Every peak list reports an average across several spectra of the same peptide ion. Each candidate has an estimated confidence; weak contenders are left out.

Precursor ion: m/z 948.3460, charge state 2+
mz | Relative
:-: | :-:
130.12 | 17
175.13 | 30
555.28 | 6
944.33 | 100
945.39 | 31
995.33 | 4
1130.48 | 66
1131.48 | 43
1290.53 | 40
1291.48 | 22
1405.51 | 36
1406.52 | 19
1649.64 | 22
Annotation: y7 944.33 | y8 1130.48 | y8 isotope 1131.48 | y9 1290.53 | y10 1405.51 | y7 isotope 945.39 | y1 175.13 | y9 isotope 1291.48 | y12 1649.64 | y10 isotope 1406.52
Top candidate: VFDEDC[Carbamidomethyl]WSDEDYC[Carbamidomethyl]R, probability 0.90
Bonds covered: 6 of 13; Order not shown by the fragments: V1-F2, D3-E4, S8-C13

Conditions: Derived from Zea mays. MS2 fragmentation method: HCD. Fragment masses are of low resolution, good to about 0.5 m/z.